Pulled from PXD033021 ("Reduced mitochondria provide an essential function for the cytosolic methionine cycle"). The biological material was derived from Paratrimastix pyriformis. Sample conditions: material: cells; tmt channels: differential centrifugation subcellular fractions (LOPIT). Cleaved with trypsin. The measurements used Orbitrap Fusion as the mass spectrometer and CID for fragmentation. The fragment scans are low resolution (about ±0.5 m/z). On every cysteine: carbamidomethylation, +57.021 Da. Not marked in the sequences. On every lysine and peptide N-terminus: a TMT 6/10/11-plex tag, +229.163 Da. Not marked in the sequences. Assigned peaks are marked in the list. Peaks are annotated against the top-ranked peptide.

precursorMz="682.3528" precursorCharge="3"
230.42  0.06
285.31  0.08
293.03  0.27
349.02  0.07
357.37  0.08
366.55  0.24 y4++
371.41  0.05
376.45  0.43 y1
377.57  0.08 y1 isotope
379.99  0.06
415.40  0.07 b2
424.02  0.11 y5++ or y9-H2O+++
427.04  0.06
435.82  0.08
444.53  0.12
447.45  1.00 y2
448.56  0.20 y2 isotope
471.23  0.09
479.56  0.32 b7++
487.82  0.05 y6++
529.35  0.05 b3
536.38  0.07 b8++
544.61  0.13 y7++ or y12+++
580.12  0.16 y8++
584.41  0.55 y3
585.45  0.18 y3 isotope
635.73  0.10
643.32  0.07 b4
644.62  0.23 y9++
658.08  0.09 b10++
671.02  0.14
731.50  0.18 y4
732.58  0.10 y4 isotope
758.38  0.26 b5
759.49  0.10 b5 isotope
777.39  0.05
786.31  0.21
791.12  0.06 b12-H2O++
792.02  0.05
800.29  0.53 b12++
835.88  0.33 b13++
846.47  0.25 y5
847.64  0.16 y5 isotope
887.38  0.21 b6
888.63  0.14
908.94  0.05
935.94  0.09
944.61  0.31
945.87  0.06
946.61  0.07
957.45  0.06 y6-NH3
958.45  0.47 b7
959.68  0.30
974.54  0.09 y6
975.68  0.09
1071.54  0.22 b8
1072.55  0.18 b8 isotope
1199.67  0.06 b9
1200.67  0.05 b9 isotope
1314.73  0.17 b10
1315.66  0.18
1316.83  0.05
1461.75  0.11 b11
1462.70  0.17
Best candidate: GQNNDEALQDFHAK
Posterior probability: 0.99
PTMs: only the fixed ones; Formula: C82[13C]8H139N23[15N]2O29; Calculated mass: 2044.0380 Da; Mass error: -0.7 ppm; Share of listed intensity explained: 71%; Backbone bonds with an ion: 12 of 13; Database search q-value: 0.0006